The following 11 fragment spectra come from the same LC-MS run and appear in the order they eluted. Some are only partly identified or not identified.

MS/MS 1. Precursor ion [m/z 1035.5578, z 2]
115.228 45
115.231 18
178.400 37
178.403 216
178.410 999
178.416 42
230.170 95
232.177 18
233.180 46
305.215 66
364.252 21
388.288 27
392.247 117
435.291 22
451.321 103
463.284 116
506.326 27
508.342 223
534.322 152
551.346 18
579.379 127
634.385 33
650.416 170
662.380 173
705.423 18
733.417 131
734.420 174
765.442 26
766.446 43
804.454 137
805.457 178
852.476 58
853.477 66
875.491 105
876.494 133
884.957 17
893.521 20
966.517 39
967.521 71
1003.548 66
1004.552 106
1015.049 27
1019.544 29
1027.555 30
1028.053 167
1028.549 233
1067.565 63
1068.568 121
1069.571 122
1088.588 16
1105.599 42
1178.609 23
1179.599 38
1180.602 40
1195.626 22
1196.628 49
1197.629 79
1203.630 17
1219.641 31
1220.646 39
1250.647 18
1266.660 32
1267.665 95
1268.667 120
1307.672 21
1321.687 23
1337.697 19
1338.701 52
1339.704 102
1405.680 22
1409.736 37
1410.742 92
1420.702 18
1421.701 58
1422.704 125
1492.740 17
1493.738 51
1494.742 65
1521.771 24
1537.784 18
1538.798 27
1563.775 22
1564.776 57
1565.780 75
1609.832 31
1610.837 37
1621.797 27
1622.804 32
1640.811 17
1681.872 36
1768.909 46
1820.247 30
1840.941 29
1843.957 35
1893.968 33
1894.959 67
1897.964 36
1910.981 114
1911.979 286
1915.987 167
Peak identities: intact tag (305.215), a(1) (364.252), b(1) (392.247), a(2) (435.291), y(1) (451.321), b(2) (463.284), a(3) (506.326), y(2) (508.342), b(3) (534.322), y(3) (579.379), a(4) (634.385), y(4) (650.416), b(4) (662.380), a(5) (705.423), b(5) (733.417), y(5) (765.442), b(6) (804.454), y(6) (852.476), b(7) (875.491), y(7) (966.517), b(8) (1003.548), y(8) (1067.565), y(9)-NH3 (1178.609), y(9) (1195.626), y(10) (1266.660), y(11) (1337.697), b(12) (1420.702)
ID: (+304.21)-SAAQAAAQTNSN(+0.98)AAGK(+304.21) [confident]
Theoretical neutral mass: 2069.0998 Da
Protein's organism: Homo sapiens
Stretches of unproven order: none

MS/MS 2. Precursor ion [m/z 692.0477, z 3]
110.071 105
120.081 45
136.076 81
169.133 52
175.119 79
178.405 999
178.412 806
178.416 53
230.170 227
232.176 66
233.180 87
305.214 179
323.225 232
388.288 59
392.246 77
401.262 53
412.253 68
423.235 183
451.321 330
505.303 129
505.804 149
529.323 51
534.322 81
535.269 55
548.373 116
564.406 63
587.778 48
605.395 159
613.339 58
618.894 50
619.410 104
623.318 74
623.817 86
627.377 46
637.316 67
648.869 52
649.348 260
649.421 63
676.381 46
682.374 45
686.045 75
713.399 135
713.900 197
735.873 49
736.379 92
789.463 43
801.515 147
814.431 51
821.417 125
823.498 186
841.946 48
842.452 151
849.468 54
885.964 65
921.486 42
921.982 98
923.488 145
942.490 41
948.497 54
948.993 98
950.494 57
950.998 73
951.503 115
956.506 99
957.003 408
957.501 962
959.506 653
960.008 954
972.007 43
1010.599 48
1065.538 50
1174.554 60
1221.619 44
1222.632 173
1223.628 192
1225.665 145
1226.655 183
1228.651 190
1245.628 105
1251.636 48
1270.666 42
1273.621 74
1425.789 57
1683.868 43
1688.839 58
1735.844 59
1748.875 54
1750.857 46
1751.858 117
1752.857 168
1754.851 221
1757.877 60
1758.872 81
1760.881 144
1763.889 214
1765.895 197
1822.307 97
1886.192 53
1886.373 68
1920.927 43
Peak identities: none made
ID: unknown

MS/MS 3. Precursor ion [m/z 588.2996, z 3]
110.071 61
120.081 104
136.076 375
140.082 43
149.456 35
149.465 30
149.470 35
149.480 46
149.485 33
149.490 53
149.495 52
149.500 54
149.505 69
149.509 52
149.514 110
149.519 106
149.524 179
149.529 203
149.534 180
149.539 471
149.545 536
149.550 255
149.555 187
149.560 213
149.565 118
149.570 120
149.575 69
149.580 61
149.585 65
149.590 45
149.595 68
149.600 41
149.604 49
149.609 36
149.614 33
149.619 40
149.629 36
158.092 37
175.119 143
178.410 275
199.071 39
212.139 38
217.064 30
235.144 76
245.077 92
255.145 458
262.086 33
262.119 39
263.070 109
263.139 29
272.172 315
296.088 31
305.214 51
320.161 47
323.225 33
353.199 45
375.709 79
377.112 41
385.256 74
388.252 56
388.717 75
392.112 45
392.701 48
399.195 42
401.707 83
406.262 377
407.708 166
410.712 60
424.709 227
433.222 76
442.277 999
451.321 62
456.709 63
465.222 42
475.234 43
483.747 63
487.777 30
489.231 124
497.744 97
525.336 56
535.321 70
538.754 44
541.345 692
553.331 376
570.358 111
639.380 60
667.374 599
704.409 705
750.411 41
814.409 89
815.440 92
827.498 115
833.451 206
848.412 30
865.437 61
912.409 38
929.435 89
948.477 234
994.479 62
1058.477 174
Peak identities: imm. F (120.081), imm. Y (136.076), y(1)-NH3 (158.092), y(1) (175.119), internal-YV-CO (235.144), internal-DE (245.077), y(2)-NH3 (255.145), internal-NM(+15.99) (262.086), internal-FN (262.119), internal-M(+15.99)D (263.070), internal-YV (263.139), y(2) (272.172), intact tag (305.214), internal-YVG (320.161), internal-NM(+15.99)D (377.112), y(3) (385.256), internal-M(+15.99)DE (392.112), b(1) (406.262), y(4) (442.277), a(2) (525.336), b(2)-H2O (535.321), y(5) (541.345), b(2) (553.331), a(3) (639.380), b(3) (667.374), y(6) (704.409), b(4)-CH4SO (750.411), b(4) (814.409), y(7)-H2O (815.440), y(7) (833.451), b(5)-CH4SO (865.437), b(5)-NH3 (912.409), b(5) (929.435), y(8) (948.477), b(6)-CH4SO (994.479), b(6) (1058.477)
ID: (+304.21)-TFNM(+15.99)DEYVGLPR at M+1 [confident]
Theoretical neutral mass: 1760.8728 Da
Stretches of unproven order: none

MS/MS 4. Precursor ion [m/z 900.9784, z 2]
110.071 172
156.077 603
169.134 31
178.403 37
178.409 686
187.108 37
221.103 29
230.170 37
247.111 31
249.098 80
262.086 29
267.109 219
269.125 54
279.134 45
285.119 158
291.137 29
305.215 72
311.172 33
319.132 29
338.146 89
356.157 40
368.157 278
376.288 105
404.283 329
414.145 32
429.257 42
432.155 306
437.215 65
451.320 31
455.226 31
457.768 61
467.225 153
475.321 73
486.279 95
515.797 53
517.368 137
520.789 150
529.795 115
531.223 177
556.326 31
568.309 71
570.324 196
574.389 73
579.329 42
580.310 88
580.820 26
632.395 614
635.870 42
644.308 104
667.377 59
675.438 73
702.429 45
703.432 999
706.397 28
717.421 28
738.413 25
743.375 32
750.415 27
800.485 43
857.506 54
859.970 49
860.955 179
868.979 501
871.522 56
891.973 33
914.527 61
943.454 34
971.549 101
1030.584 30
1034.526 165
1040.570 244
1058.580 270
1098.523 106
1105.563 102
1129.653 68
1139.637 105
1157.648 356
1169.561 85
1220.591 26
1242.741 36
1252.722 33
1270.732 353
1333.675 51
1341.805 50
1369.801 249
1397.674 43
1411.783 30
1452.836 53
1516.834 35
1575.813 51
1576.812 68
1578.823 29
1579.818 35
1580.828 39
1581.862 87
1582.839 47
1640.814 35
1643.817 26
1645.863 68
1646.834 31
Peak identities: imm. H (110.071), y(1) (156.077), internal-SV (187.108), internal-VM(+15.99) (247.111), y(2)-H2O (267.109), internal-PGGG (269.125), y(2) (285.119), intact tag (305.215), internal-PGGGS (356.157), y(3)-CH4SO (368.157), a(1) (376.288), b(1) (404.283), y(3)-H2O (414.145), y(3) (432.155), internal-PGGGSV (455.226), y(4)-CH4SO (467.225), b(2) (517.368), y(4) (531.223), y(5)-CH4SO (580.310), b(3) (632.395), y(5) (644.308), a(4) (675.438), b(4) (703.432), y(6) (743.375), b(5) (800.485), b(6) (857.506), prec-CH4SO++ (868.979), prec-H2O++ (891.973), b(7) (914.527), b(8) (971.549), a(9) (1030.584), y(11)-CH4SO (1034.526), b(9)-H2O (1040.570), b(9) (1058.580), y(11) (1098.523), y(12)-CH4SO (1105.563), a(10) (1129.653), b(10)-H2O (1139.637), b(10) (1157.648), y(12) (1169.561), y(13)-CH4SO (1220.591), a(11) (1242.741), b(11)-H2O (1252.722), b(11) (1270.732), y(14)-CH4SO (1333.675), a(12) (1341.805), b(12) (1369.801), y(14) (1397.674), b(13)-CH4SO (1452.836), b(13) (1516.834)
ID: (+304.21)-VLDAPGGGSVLVM(+15.99)EH [confident]
Theoretical neutral mass: 1799.9412 Da
Protein's organism: Homo sapiens
Stretches of unproven order: none

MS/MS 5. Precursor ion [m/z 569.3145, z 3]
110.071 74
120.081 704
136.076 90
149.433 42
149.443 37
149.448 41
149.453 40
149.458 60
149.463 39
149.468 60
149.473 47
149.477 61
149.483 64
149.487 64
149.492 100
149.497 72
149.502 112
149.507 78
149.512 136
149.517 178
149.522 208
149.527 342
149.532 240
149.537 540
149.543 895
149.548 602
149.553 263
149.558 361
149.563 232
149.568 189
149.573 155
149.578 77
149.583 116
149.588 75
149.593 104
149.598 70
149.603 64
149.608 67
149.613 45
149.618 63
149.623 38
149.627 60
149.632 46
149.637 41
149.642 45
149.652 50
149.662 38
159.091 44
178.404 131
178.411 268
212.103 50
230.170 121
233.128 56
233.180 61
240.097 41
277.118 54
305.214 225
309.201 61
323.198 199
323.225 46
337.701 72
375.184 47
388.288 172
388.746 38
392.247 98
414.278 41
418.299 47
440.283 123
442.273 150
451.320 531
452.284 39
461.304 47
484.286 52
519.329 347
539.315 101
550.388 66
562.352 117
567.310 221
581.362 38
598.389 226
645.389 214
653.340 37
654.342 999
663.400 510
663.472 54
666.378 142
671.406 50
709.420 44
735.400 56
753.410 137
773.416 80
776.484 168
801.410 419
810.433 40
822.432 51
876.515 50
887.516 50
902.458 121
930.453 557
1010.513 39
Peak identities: imm. F (120.081), intact tag (305.214), y(3)-H2O++ (323.198), y(4)++ (388.746), b(1) (392.247), y(1) (451.320), b(2) (539.315), y(3)-H2O (645.389), b(3) (654.342), y(3) (663.400), a(4) (773.416), y(4) (776.484), b(4) (801.410), y(5)-H2O (887.516), a(5) (902.458), b(5) (930.453)
ID: (+304.21)-SFDFEIET(-18.01)K(+304.21) [tentative]; else (+304.21)-SFDFEIE(-18.01)TK(+304.21) [doubtful]
Localization is not certain.
Protein's organism: Homo sapiens

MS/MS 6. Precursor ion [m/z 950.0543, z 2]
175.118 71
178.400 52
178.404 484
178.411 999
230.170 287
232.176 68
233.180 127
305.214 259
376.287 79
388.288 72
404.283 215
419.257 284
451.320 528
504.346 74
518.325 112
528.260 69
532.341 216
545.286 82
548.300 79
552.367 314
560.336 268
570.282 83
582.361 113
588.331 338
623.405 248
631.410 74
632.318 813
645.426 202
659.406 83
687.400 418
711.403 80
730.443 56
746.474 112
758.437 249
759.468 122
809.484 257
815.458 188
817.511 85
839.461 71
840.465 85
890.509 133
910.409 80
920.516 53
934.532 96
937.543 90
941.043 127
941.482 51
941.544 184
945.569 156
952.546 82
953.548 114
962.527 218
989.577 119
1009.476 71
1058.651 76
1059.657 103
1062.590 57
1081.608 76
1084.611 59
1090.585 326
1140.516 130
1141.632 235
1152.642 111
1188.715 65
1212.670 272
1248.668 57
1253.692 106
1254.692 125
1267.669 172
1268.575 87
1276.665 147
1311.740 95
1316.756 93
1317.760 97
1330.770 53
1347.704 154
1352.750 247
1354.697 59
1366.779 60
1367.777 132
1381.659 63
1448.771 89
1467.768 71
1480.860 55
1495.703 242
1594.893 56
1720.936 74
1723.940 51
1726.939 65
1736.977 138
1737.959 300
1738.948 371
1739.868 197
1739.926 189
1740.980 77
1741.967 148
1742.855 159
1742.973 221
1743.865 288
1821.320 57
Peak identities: intact tag (305.214), b(1) (419.257), y(1) (451.320), a(2) (504.346), b(2) (532.341), y(2) (582.361), b(3) (645.426), y(3) (711.403), b(4) (746.474), b(5) (817.511), y(4) (839.461), y(4) M+1 (840.465), y(5)-H2O (934.532), b(6) (945.569), y(5) (952.546), y(5) M+1 (953.548), b(7) (1058.651), b(7) M+1 (1059.657), y(6)-H2O (1062.590)
ID: (+304.21)-NILTAQLQEMK(+304.21) at M+2 [leaning]; else (+304.21)-NILTAQLQ(+0.98)EMK(+304.21) at M+1 [doubtful]; else (+304.21)-NILTAQ(+0.98)LQEMK(+304.21) at M+1 [doubtful]
The 1 Da shift has two readings: isotope or deamidation.
Protein's organism: Homo sapiens

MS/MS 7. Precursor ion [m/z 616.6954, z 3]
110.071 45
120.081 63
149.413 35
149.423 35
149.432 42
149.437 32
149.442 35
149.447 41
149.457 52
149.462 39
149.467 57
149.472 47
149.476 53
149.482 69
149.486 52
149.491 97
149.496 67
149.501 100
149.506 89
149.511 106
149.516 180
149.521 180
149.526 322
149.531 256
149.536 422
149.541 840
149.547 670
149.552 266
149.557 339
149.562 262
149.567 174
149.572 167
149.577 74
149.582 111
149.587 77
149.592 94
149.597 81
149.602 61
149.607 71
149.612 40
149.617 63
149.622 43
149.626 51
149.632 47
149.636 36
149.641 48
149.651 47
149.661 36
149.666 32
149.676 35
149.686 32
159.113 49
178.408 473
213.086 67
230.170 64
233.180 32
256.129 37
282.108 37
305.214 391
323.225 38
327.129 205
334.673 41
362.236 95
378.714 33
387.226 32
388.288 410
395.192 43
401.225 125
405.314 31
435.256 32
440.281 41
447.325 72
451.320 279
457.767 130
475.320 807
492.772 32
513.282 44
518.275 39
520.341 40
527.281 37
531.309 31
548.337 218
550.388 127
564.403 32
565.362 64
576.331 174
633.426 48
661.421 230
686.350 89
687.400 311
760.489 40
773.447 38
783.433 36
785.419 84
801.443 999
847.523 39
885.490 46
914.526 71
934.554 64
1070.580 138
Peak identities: intact tag (305.214), internal-PDN (327.129), b(1) (362.236), internal-ISSV (387.226), a(2) (447.325), y(1) (451.320), b(2) (475.320), y(2)-NH3 (531.309), y(2) (548.337), y(3) (661.421), b(4) (687.400), y(4) (760.489), a(5) (773.447), b(5)-H2O (783.433), b(5) (801.443), y(5) (847.523), b(6) (914.526), y(6) (934.554), b(8)-H2O (1070.580)
ID: (+304.21)-GLPDNISSVLN(-17.03)K(+304.21) [leaning]

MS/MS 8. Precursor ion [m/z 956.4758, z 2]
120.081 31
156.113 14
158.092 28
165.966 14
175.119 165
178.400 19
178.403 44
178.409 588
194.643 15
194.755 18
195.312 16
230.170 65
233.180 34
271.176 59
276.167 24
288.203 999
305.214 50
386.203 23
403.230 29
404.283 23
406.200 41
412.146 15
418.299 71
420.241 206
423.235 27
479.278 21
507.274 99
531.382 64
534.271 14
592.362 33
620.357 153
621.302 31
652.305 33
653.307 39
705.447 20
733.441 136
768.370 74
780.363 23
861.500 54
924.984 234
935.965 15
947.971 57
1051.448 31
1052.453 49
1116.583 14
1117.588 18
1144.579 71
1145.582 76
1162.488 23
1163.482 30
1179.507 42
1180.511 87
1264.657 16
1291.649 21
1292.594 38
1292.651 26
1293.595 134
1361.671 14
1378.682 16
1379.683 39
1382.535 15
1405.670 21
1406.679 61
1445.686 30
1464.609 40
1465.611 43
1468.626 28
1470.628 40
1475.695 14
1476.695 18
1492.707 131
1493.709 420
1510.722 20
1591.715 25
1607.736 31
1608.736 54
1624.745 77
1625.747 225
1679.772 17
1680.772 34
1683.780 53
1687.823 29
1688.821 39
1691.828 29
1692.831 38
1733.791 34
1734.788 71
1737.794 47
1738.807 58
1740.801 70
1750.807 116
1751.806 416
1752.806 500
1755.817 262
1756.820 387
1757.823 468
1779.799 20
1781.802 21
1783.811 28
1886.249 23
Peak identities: imm. F (120.081), y(1)-NH3 (158.092), y(1) (175.119), y(2)-NH3 (271.176), y(2) (288.203), intact tag (305.214), y(3)-NH3 (386.203), y(3) (403.230), internal-QD(-18.01)GE (412.146), b(1) (420.241), a(2) (479.278), b(2) (507.274), y(4) (534.271), a(3) (592.362), b(3) (620.357), y(5) (621.302), a(4) (705.447), b(4) (733.441), y(6) (768.370), b(5) (861.500), y(9) (1051.448), a(8) (1116.583), a(8) M+1 (1117.588), b(8) (1144.579), b(8) M+1 (1145.582), y(10)-NH3 (1162.488), y(10)-NH3 M+1 (1163.482), y(10) (1179.507), b(9) (1291.649), y(11) (1292.594), b(9) M+1 (1292.651), b(10) (1378.682), y(12) (1405.670), y(13)-NH3 (1475.695), y(13)-NH3 M+1 (1476.695), y(13) (1492.707), b(12) (1624.745)
ID: (+304.21)-DSLLQD(-18.01)GEFSMDLR [tentative]; else (+304.21)-DSLLQDGE(-18.01)FSMDLR [doubtful]
Localization is not certain.
Protein's organism: Homo sapiens

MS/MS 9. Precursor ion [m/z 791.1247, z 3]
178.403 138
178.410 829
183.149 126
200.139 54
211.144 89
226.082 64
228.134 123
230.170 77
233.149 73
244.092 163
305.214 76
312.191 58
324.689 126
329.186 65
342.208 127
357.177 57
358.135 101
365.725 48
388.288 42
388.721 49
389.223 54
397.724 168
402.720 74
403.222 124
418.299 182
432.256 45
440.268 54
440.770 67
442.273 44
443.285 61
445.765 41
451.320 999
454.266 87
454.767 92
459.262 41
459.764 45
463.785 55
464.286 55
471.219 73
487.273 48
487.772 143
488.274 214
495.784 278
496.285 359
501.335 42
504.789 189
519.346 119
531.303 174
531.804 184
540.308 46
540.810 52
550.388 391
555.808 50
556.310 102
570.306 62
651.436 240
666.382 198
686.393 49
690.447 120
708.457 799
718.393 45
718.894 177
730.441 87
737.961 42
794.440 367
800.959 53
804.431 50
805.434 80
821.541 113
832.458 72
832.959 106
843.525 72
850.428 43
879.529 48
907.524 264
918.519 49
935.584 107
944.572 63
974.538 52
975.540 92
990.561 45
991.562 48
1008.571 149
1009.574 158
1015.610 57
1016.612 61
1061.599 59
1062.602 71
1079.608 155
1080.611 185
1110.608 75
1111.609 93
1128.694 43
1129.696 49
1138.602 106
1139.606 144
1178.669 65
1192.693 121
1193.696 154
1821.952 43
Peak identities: intact tag (305.214), internal-LNE (357.177), internal-NEN (358.135), b(1) (418.299), y(1) (451.320), internal-LNEN (471.219), b(2)-H2O (501.335), b(2) (519.346), y(2) (550.388), y(3) (651.436), b(3) (666.382), y(4)-H2O (690.447), y(4) (708.457), b(4)-CH4SO (730.441), b(4) (794.440), y(5) (821.541), b(5)-CH4SO (843.525), a(5) (879.529), b(5) (907.524), y(6) (935.584), b(6)-CH4SO (944.572), b(6)-H2O (990.561), b(6)-H2O M+1 (991.562), b(6) (1008.571), b(6) M+1 (1009.574), b(7)-CH4SO (1015.610), b(7)-CH4SO M+1 (1016.612), b(7)-H2O (1061.599), b(7)-H2O M+1 (1062.602), b(7) (1079.608), b(7) M+1 (1080.611), b(8)-CH4SO (1128.694), b(8)-CH4SO M+1 (1129.696), y(8) (1178.669), b(8) (1192.693), b(8) M+1 (1193.696)
ID: (+304.21)-LTM(+15.99)QITALNENLGTVK(+304.21) at M+1 [confident]
Theoretical neutral mass: 2369.3485 Da
Protein's organism: Homo sapiens
Stretches of unproven order: N9-E10

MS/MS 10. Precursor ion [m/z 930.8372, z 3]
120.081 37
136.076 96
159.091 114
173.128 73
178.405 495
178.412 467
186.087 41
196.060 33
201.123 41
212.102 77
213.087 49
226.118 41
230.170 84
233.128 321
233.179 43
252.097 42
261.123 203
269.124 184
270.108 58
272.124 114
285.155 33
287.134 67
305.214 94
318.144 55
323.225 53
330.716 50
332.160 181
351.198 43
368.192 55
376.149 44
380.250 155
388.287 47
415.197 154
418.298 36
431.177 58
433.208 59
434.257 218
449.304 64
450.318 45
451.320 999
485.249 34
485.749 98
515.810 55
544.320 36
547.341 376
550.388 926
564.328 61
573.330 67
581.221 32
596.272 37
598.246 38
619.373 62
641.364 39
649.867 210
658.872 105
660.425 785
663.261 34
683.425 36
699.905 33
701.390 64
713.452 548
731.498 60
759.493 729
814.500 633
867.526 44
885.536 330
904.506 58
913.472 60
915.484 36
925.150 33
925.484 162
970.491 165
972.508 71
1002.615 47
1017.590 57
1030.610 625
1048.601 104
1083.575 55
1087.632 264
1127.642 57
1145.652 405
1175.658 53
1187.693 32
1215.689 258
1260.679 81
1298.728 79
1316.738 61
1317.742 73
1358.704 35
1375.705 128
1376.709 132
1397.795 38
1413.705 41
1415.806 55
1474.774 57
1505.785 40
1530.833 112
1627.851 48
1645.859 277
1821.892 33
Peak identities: none made
ID: unassigned

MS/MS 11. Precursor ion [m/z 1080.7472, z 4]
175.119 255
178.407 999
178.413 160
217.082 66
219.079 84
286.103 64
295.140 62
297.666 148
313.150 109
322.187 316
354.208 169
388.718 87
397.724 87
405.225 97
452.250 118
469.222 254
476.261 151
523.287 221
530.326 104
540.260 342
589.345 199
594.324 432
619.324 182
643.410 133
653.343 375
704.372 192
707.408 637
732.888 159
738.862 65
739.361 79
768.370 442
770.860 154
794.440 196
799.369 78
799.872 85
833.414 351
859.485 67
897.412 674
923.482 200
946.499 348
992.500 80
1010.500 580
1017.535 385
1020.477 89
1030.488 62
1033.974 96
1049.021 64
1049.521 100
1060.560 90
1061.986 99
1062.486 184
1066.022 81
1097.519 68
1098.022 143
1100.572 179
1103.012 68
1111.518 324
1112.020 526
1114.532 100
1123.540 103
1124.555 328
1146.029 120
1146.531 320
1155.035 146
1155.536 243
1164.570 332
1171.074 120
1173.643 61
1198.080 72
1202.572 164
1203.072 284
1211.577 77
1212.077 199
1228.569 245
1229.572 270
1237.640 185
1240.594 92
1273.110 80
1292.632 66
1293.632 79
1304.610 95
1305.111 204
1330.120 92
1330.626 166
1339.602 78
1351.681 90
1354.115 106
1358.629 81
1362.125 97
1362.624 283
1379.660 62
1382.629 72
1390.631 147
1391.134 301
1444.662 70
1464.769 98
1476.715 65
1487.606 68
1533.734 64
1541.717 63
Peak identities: y(1) (175.119), internal-PSQ-H2O (295.140), internal-PSQ (313.150), y(2) (322.187), b(1) (452.250), b(2) (523.287), b(3)-CH4SO (530.326), y(9)-H2O++ (540.260), b(3) (594.324), b(4)-CH4SO (643.410), b(4) (707.408), y(13)++ (770.860), b(5) (794.440), y(14)++ (799.369), y(14)++ M+1 (799.872), b(6)-CH4SO (859.485), b(6) (923.482), b(7)-H2O (992.500), b(8)-CH4SO (1060.560), b(17)++ (1061.986), b(17)++ M+1 (1062.486), y(9) (1097.519), b(18)-NH3++ (1103.012), b(18)++ (1111.518), b(18)++ M+1 (1112.020), b(8) (1124.555), b(19)-H2O++ (1146.029), b(19)-NH3++ (1146.531), b(19)++ (1155.035), b(19)++ M+1 (1155.536), b(9)-CH4SO (1173.643), b(20)-H2O++ (1202.572), b(20)-NH3++ (1203.072), b(20)++ (1211.577), b(20)++ M+1 (1212.077), y(10) (1228.569), y(10) M+1 (1229.572), b(9) (1237.640), b(22)++ (1304.610), b(22)++ M+1 (1305.111), y(11)-NH3 (1339.602), b(10) (1351.681), b(23)++ (1362.125), b(23)++ M+1 (1362.624), b(24)++ (1390.631), b(24)++ M+1 (1391.134), b(11) (1464.769)
ID: (+304.21)-M(+15.99)AAISESNINLC(+57.02)GSHC(+57.02)GVSIGEDGPSQMALEDLAM(+31.99)FR [leaning]

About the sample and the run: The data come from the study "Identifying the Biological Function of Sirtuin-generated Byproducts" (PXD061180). The sample derives from Homo sapiens. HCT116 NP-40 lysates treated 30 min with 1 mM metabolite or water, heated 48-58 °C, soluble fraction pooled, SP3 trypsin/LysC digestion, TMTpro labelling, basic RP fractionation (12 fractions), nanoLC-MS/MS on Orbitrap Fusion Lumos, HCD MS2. Digest: trypsin. Spectra were recorded on Orbitrap Fusion Lumos using HCD fragmentation.